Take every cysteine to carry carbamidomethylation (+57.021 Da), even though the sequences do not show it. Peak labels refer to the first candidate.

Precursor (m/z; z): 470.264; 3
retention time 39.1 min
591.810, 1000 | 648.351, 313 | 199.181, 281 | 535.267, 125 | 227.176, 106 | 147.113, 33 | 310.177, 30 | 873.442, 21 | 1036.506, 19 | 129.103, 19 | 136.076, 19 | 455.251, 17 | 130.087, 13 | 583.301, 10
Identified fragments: y1 +K = 147.113 | y2 +Y = 310.177 | y7 2+ = 455.251 | y8 2+ +C = 535.267 | y9 2+ +L = 591.810 | y10 2+ +L = 648.351 | b2 +LL = 227.176 | y1-H2O = 129.103 | y1-NH3 = 130.087 | y9-NH3 2+ = 583.301 | a2 = 199.181 | immonium Y = 136.076
Proposed sequence: LLLCWRGSIYK [99%]
Monoisotopic mass: 1407.7697 Da; Intensity explained: 98%; Cleavages seen: 6 of 10; Residues whose order the peaks leave open: W5-I9

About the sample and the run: Experimental condition: run type: standard. Tandem mass spectra were obtained by HCD. No biological sample was used; the peptides were synthesised.